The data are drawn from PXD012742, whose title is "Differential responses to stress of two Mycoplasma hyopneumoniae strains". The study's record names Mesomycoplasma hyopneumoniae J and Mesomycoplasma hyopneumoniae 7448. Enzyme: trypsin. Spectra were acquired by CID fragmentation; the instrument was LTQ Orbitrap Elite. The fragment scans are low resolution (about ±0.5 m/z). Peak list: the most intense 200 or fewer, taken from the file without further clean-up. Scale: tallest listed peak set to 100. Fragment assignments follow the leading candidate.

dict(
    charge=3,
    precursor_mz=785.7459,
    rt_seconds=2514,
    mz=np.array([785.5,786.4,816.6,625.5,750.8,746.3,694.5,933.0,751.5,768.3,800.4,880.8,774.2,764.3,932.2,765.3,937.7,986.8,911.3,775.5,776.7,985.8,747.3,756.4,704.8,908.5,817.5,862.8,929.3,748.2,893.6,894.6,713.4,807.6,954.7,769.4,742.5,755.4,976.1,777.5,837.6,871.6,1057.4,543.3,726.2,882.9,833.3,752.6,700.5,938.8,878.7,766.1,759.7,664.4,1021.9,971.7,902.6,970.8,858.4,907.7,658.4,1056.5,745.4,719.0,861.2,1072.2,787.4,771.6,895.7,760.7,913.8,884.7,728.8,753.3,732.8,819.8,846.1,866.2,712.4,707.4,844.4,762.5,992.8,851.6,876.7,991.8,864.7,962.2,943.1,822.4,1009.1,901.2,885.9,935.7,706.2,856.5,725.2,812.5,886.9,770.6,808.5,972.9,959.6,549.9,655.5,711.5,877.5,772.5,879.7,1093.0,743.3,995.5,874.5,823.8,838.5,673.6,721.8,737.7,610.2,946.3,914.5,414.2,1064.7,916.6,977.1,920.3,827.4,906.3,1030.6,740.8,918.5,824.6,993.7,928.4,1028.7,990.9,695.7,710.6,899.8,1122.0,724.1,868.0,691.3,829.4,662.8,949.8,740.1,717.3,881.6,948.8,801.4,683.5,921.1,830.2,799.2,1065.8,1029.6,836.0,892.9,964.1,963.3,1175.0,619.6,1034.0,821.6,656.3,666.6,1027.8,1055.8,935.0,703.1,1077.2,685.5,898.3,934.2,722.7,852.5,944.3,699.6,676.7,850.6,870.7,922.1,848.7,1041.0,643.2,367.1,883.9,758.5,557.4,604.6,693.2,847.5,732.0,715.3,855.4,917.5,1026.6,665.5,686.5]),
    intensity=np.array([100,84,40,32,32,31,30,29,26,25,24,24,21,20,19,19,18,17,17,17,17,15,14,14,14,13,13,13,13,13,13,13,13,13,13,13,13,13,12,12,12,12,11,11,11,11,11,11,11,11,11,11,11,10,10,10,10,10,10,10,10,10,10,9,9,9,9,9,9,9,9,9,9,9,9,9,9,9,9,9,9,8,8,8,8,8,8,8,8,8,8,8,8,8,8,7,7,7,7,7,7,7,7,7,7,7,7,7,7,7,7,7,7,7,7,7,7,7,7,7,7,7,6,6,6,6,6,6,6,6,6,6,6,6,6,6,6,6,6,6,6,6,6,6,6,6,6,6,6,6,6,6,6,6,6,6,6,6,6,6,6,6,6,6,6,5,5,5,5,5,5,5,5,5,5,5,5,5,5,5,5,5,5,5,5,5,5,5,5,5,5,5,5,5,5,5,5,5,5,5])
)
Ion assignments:
414.2: y4
543.3: y5
713.4: y7
800.4: y8
694.5: y13^2+
750.8: y14^2+
816.6: y15^2+
880.8: y16^2+
937.7: y17^2+
625.5: y17^3+
367.1: b4
855.4: b8
801.4: y8 isotope
Assignment: [Gln->pyro-Glu]-QLAADNKMLGRFNLSGIEAAPR 95%
Mods: cyclisation to pyroglutamate on the N-terminus | Chemical formula: C102H167N31O31S | Calculated monoisotopic mass: 2354.2165 Da | Precursor mass error: -0.3 ppm | Cleavages seen: 10 of 21 | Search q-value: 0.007 | From protein: Chaperone protein DnaK (dnaK, Q4AAR4) | Species: Mesomycoplasma hyopneumoniae | Neutral mass: 2354.216 Da | Order not fixed by the main ion series: Q1-A4, G10-L14, G16-I17, A19-R22